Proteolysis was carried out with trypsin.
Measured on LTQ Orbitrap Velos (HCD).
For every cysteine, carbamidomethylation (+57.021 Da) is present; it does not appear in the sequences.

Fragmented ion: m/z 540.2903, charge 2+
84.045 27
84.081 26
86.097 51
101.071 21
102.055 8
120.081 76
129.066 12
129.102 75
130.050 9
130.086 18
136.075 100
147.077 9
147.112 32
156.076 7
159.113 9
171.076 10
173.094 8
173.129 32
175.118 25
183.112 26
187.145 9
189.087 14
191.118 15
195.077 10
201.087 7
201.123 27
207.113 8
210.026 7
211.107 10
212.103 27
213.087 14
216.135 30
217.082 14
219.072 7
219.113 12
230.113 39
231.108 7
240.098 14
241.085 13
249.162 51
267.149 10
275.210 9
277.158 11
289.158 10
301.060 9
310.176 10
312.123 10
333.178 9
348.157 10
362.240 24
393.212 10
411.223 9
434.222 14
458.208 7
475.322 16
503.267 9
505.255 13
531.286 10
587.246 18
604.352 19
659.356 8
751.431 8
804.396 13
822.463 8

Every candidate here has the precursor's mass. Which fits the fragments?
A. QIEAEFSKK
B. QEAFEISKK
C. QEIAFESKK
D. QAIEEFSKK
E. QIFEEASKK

The peptide is QEAFEISKK (B).

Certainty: near certain, 99%
Peak assignments: 84.045 -> E-H2O immonium; 84.081 -> K-NH3 immonium; 86.097 -> L/I immonium; 101.071 -> a1; 102.055 -> E immonium; 120.081 -> F immonium; 129.102 -> y1-H2O; 130.086 -> y1-NH3; 147.112 -> y1; 230.113 -> a2; 240.098 -> b2-H2O; 241.085 -> b2-NH3; 275.210 -> y2; 312.123 -> b3-NH3; 362.240 -> y3; 458.208 -> b4-H2O; 475.322 -> y4; 531.286 -> precursor-H2O^2+; 587.246 -> b5-H2O; 751.431 -> y6; 822.463 -> y7